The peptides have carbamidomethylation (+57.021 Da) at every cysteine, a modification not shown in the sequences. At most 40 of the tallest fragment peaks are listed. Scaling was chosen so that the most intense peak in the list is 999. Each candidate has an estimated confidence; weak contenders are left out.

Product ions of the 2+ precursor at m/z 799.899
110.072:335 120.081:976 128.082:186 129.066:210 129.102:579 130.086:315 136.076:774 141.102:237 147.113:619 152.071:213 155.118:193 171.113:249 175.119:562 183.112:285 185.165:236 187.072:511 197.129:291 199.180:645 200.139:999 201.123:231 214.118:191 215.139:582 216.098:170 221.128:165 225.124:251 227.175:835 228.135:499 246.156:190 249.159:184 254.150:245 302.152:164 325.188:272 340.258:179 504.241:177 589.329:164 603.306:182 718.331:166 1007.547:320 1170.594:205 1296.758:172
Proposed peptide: ELGEYGLEAYVEVK
ID confidence: possible
Observed mass: 1597.783 Da
Fragment assignments: y1 147.113 | y9 1007.547 | y10 1170.594 | y1-H2O 129.102 | y1-NH3 130.086 | b2-H2O 225.124 | a2 215.139 | imm(Y) 136.076

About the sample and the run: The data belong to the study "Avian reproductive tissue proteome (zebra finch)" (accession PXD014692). Sampled organism(s): Taeniopygia guttata. Experimental condition: run type: fraction series; extract: RIPA buffer protein extract, SDS-PAGE in-gel tryptic digest. For digestion, trypsin was used. Tandem mass spectra were obtained on Q Exactive by means of HCD fragmentation.